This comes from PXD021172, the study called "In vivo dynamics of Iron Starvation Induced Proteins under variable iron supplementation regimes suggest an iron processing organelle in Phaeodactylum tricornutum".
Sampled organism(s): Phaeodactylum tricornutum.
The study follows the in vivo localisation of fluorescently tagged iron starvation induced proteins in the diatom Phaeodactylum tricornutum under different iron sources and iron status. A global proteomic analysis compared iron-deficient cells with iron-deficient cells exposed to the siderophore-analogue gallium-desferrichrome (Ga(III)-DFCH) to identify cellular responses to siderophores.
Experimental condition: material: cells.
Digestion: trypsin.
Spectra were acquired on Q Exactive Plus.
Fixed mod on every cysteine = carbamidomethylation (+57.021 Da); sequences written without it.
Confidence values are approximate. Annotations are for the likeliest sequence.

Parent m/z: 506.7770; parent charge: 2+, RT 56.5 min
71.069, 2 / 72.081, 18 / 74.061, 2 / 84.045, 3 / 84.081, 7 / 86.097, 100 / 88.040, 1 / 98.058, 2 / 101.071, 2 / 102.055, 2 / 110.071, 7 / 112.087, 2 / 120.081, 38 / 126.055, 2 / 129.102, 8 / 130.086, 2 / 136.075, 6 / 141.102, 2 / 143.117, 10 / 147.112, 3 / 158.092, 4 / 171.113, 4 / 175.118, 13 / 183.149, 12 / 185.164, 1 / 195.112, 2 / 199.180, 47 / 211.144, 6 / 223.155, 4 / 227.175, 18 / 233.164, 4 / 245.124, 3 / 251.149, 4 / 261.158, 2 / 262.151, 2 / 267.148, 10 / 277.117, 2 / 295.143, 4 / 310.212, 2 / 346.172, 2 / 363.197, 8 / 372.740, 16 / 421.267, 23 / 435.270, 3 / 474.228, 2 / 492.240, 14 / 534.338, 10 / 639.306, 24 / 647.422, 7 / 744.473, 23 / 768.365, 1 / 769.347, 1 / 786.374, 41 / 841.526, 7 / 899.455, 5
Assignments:
imm(T)	74.061
imm(E-H2O)	84.045
imm(L/I)	86.097
imm(E)	102.055
imm(R-NH3)	112.087
imm(F)	120.081
y(1)-NH3	158.092
y(1)	175.118
a(2)	199.180
b(2)	227.175
internal LF-CO	233.164
y(2)-NH3	245.124
internal LF	261.158
y(2)	262.151
internal FF-CO	267.148
internal FE	277.117
internal FF	295.143
y(3)-NH3	346.172
y(3)	363.197
y(4)-H2O	474.228
y(4)	492.240
y(5)	639.306
y(6)-H2O	768.365
y(6)-NH3	769.347
y(6)	786.374
y(7)	899.455
Proposed sequence: LLFFETSR (high)
Modifications: none
Formula: C48H73N11O13
Calculated monoisotopic mass: 1011.5389 Da
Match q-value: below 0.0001
Protein match: Heat shock protein 90 (PTTT1_LOCUS43166, A0A8J9X8K3)